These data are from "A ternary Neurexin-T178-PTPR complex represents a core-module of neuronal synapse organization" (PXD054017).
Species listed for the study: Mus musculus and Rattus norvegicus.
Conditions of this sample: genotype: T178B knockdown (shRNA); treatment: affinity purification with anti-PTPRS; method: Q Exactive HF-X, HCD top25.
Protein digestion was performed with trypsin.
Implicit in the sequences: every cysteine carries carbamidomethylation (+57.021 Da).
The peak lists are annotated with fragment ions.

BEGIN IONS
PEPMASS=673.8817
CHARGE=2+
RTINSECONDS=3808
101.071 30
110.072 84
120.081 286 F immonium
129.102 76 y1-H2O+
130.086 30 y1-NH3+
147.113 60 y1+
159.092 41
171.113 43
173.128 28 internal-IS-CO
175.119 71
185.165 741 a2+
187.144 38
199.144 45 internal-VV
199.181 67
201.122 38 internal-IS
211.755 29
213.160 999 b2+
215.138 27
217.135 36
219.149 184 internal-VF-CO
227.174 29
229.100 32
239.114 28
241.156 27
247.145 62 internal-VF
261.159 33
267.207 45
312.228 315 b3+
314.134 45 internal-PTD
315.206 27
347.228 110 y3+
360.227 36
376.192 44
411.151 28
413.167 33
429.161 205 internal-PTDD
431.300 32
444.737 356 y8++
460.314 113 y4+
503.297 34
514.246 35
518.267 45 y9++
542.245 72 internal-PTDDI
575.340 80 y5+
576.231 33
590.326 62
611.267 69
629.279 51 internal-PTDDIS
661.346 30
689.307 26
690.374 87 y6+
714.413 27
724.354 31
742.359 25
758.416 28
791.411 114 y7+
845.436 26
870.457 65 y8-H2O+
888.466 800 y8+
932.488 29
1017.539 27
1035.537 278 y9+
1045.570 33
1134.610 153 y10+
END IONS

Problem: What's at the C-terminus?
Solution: That is lysine (K).

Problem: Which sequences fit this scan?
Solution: LVVFPTDDISLK
Posterior probability: 99%